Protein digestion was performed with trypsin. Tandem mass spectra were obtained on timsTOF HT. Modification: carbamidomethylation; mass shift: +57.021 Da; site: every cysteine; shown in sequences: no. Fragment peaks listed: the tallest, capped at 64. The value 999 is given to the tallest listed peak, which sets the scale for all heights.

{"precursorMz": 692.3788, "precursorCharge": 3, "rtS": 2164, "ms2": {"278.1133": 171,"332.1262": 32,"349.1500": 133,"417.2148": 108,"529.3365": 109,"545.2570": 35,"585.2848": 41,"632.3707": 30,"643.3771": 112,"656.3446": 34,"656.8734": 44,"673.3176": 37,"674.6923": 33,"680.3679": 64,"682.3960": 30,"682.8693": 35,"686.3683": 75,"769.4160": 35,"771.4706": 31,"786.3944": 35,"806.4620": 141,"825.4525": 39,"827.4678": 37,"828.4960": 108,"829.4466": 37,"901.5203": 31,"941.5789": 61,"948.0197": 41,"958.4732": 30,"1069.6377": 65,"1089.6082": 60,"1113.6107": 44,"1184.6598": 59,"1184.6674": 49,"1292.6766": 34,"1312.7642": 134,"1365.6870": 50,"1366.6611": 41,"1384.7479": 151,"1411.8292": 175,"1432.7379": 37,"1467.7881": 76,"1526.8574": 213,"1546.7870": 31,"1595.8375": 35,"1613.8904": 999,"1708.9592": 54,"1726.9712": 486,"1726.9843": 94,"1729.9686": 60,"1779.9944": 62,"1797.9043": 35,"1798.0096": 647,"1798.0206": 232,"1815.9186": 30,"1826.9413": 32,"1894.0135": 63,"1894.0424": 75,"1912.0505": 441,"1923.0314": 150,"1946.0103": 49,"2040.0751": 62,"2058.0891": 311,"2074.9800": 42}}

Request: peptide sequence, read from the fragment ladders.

A precursor at m/z 692.3788 with charge 3+ means a neutral mass of 2074.115 Da.

y series | from C-terminus | start H2O + H+ (19.018):
y(n) 529.3365: +510.3187 = residues not identified by this step
y(n) 643.3771: +114.0406 = N
y(n) 771.4706: +128.0935 = K
y(n) 828.4960: +57.0254 = G
y(n) 941.5789: +113.0829 = L/I
y(n) 1069.6377: +128.0588 = Q
y(n) 1184.6598: +115.0221 = D
y(n) 1312.7642: +128.1044 = K
y(n) 1411.8292: +99.0650 = V
y(n) 1526.8574: +115.0282 = D
y(n) 1613.8904: +87.0330 = S
y(n) 1726.9712: +113.0808 = L/I
y(n) 1798.0096: +71.0384 = A
y(n) 1912.0505: +114.0409 = N
Delta mass, final y ion to intact peptide (MH+): 163.07 = Y

Series: b; read from: N-terminus; start: a proton (1.007):
b2 278.1133: +277.1060 = perhaps N + Y (order unknown)
b3 349.1500: +71.0367 = A
b(n) 1432.7379: +1083.5879 = residues not identified by this step
b(n) 1546.7870: +114.0491 = N
b(n) 1815.9186: +269.1316 = residues not identified by this step
Mass difference, last b ion to MH+ minus H2O: 241.19 = perhaps K + L/I (order unknown)

That gives YNALSDVKDQLGKN[269.1316 Da][241.19 Da]; these steps do not settle the rest. L stands for leucine or isoleucine, which have the same mass.

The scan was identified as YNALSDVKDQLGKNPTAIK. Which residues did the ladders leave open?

PTA weighs 269.138, for the gap of 269.1316.
IK weighs 241.179, for the gap of 241.19.
Peptide mass: 2074.106 Da (calculated).

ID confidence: 0.99
Fragment ions: y(5) 529.3365 | y(6) 643.3771 | y(7) 771.4706 | y(8) 828.4960 | y(9) 941.5789 | y(10) 1069.6377 | y(11) 1184.6598 | y(12) 1312.7642 | y(13) 1411.8292 | y(14) 1526.8574 | y(15) 1613.8904 | y(16) 1726.9712 | y(17) 1798.0096 | y(18) 1912.0505 | b(2) 278.1133 | b(3) 349.1500 | b(13) 1432.7379 | b(14) 1546.7870 | b(17) 1815.9186 | y(16)-H2O 1708.9592 | y(17)-H2O 1779.9944 | y(18)-H2O 1894.0424 | y(18)-NH3++ 948.0197 | b(3)-NH3 332.1262 | b(17)-H2O 1797.9043 | p-H2O+++ 686.3683